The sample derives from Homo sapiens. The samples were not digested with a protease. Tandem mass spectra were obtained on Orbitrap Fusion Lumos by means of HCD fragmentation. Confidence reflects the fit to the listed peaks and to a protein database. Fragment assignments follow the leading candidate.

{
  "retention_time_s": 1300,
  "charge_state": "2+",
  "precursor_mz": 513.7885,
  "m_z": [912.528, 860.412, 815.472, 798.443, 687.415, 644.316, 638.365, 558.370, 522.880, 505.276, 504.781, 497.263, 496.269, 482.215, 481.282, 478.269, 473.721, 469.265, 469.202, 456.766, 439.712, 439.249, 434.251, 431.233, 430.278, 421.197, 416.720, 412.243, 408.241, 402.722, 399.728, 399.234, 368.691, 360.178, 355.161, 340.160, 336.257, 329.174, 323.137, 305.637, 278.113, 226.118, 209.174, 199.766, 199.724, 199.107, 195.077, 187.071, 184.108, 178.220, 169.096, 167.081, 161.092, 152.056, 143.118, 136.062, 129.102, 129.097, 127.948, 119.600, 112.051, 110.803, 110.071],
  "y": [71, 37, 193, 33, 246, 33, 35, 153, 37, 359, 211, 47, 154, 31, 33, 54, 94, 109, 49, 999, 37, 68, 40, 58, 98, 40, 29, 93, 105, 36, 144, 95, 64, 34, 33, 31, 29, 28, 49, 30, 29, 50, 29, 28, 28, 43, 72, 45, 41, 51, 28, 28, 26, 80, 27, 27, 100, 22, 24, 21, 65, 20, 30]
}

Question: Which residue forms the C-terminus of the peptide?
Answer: Alanine, written A.

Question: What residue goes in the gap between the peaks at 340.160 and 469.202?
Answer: Measured gap 129.042 versus residue mass 129.043: a match to glutamate (E).

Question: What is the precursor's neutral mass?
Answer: Taking the proton mass 1.00728 off the m/z and then multiplying by 2 gives 1025.562 Da.

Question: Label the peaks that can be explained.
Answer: 161.092 [y2 +AA], 430.278 [y4 +RL], 558.370 [y5 +K], 687.415 [y6 +E], 815.472 [y7 +Q], 408.241 [y7^2], 912.528 [y8 +P], 456.766 [y8^2], 340.160 [b3 +NPQ], 469.202 [b4 +E], 469.265 [b8^2], 798.443 [y7-NH3], 399.234 [y7-H2O^2], 399.728 [y7-NH3^2], 195.077 [b2-NH3], 323.137 [b3-NH3], 368.691 [b6-NH3^2], 184.108 [a2], 504.781 [precursor-H2O^2], 505.276 [precursor-NH3^2], 226.118 [PQ internal], 355.161 [PQE internal]

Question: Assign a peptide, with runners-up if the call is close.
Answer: NPQEKRLAA (99%)

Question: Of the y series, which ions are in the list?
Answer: y2, y4, y5, y6, y7 and y8.

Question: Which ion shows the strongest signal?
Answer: m/z 456.766, ion y8^2, the last 8 residues (PQEKRLAA), charge 2+.

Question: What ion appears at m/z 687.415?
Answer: That peak, m/z 687.415, is y6: the last 6 residues (EKRLAA), charge 1+.